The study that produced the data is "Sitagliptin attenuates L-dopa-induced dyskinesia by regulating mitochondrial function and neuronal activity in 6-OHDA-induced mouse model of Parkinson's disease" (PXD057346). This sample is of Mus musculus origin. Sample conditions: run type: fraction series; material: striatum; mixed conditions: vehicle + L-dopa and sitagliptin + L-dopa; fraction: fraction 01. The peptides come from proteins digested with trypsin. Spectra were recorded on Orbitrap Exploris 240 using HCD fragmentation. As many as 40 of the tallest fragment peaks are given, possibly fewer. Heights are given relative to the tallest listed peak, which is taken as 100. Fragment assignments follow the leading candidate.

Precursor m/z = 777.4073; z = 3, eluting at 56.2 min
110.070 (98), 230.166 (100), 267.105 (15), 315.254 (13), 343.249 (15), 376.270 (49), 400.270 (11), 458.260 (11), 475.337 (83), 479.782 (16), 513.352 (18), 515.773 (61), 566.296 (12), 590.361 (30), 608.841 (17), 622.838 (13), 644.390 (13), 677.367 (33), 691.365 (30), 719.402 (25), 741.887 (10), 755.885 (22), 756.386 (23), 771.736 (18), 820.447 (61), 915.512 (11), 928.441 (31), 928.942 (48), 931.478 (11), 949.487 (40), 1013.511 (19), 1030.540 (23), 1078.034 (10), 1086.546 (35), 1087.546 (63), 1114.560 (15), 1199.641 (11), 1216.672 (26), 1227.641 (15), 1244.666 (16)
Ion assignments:
376.270: y1
475.337: y2
590.361: y3
719.402: y4
820.447: y5
949.487: y6
1086.546: y7
343.249: b1
400.270: b2
513.352: b3
644.390: b4
915.512: b6
458.260: b6++
1030.540: b7
515.773: b7++
566.296: b8++
1244.666: b9
622.838: b9++
691.365: b10++
755.885: b11++
928.441: b14++
931.478: y6-H2O
1013.511: b7-NH3
1114.560: b8-NH3
1227.641: b9-NH3
315.254: a1
1216.672: a9
771.736: p-NH3+++
267.105: int(HE)
110.070: imm H
230.166: whole tag
756.386: b11++ M+1
928.942: b14++ M+1
Leading candidate: (tmt)-LGLMRDDTLHETEDVK(tmt) [99%]
PTMs: a TMT 6/10/11-plex tag on the N-terminus and a TMT 6/10/11-plex tag on K16 | Formula: C94[13C]8H170N24[15N]2O33S | Error: -15.1 ppm | Matched intensity: 86% | Bond coverage: 14 of 15 | Protein match: Cytochrome b-c1 complex subunit 7 (Uqcrb, Q9D855) | Protein positions: 30-45 | Taxon: Mus musculus